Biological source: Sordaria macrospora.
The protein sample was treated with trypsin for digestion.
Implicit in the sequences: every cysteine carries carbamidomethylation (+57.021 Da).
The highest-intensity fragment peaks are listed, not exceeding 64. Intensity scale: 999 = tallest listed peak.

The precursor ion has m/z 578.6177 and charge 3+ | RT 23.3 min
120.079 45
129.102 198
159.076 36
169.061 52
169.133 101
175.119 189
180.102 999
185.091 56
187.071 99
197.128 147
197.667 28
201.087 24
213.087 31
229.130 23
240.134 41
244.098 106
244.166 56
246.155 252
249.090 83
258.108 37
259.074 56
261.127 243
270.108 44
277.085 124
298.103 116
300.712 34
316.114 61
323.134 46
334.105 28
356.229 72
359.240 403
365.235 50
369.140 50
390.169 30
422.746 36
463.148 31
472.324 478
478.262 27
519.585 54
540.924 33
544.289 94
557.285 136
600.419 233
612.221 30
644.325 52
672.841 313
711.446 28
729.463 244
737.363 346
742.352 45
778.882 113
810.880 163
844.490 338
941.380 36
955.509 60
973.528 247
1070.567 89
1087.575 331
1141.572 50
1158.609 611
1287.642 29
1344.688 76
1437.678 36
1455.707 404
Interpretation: IM(+15.99)EGEANEDEKIIAR (near certain, 99%)
Calculated monoisotopic mass: 1732.8302 Da
Precursor error: +0.6 ppm
Cleavages seen: 14 of 14
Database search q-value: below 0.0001
Assigned peaks:
* 159.076 = EG-CO internal
* 169.061 = EG-H2O internal
* 175.119 = y1
* 187.071 = EG internal
* 197.128 = b2-CH4SO
* 201.087 = EA internal
* 229.130 = y2-NH3
* 246.155 = y2
* 249.090 = M(+15.99)E-CO internal
* 258.108 = GEA internal
* 259.074 = M(+15.99)E-H2O internal
* 261.127 = b2
* 277.085 = M(+15.99)E internal
* 298.103 = EGE-H2O internal
* 300.712 = y5++
* 316.114 = EGE internal
* 334.105 = M(+15.99)EG internal
* 356.229 = y6-H2O++
* 359.240 = y3
* 365.235 = y6++
* 390.169 = b3
* 422.746 = y7++
* 463.148 = M(+15.99)EGE internal
* 472.324 = y4
* 478.262 = y8-H2O++
* 540.924 = y14+++
* 544.289 = y9++
* 557.285 = p-CH4SO+++
* 600.419 = y5
* 644.325 = y11++
* 672.841 = y12++
* 711.446 = y6-H2O
* 729.463 = y6
* 737.363 = y13++
* 778.882 = y14-CH4SO++
* 810.880 = y14++
* 844.490 = y7
* 941.380 = b9-CH4SO
* 973.528 = y8
* 1087.575 = y9
* 1141.572 = y10-NH3
* 1158.609 = y10
* 1287.642 = y11
* 1455.707 = y13-H2O